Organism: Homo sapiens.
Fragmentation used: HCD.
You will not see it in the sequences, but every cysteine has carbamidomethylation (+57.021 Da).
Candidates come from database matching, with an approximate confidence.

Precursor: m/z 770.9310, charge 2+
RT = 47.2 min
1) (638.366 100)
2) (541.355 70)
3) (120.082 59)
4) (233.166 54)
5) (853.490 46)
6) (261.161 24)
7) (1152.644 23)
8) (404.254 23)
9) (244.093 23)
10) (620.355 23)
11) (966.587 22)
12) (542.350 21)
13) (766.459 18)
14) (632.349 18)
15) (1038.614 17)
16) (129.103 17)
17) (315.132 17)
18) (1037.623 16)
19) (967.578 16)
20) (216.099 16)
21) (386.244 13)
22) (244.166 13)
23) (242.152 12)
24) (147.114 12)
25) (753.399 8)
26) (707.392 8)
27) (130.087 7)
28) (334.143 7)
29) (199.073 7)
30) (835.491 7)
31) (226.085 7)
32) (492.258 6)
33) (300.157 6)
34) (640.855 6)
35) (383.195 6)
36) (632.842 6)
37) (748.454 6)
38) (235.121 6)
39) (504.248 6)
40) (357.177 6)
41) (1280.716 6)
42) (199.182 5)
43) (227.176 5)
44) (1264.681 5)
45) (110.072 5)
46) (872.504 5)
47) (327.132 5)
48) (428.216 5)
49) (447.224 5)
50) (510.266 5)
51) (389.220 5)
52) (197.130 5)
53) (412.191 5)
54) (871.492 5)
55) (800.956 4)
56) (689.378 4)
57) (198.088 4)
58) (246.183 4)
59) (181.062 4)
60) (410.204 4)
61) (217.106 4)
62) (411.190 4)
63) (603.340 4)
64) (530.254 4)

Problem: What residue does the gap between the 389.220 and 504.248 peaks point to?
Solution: The observed gap, 115.028, agrees with the residue mass of aspartate (D), 115.027.

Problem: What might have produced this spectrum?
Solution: FLQDALSKPHGTVK (99%)

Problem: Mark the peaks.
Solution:
- 110.072: imm. H
- 120.082: imm. F
- 129.103: y1-H2O+
- 130.087: y1-NH3+
- 147.114: y1+
- 216.099: int QD-CO
- 233.166: a2+
- 235.121: int PH
- 242.152: int LQ
- 244.093: int QD
- 246.183: y2+
- 261.161: b2+
- 300.157: int DAL
- 315.132: int QDA
- 357.177: int LQD
- 386.244: y4-H2O+
- 389.220: b3+
- 404.254: y4+
- 428.216: int LQDA
- 492.258: int PHGTV
- 504.248: b4+
- 620.355: y6-H2O+
- 632.349: y12-NH3++
- 638.366: y6+
- 640.855: y12++
- 748.454: y7-H2O+
- 766.459: y7+
- 835.491: y8-H2O+
- 853.490: y8+
- 966.587: y9+
- 1037.623: y10+
- 1152.644: y11+